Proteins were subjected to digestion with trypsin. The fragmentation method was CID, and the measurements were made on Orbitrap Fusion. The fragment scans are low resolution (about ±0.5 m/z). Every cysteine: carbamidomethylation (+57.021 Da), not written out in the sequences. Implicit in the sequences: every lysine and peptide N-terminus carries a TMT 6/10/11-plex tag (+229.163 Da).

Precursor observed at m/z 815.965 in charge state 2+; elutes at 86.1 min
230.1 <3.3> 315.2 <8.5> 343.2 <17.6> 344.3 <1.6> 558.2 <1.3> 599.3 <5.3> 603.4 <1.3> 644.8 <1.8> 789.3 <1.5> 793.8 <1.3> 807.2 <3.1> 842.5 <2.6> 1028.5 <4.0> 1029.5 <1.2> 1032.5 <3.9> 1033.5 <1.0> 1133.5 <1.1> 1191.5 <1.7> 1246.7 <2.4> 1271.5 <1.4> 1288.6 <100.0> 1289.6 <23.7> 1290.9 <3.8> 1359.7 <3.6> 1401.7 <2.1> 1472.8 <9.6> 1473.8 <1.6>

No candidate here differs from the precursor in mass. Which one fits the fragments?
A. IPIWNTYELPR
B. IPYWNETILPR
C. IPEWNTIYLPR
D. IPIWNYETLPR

B; IPYWNETILPR.

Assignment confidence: 99%
Ion assignments: 315.2 is a1+, 343.2 is b1+, 599.3 is y5+, 603.4 is b3+, 807.2 is parent-H2O++, 842.5 is y7+, 1028.5 is y8+, 1029.5 is y8+ isotope, 1032.5 is b6+, 1033.5 is b6+ isotope, 1133.5 is b7+, 1191.5 is y9+, 1246.7 is b8+, 1288.6 is y10+, 1289.6 is y10+ isotope, 1359.7 is b9+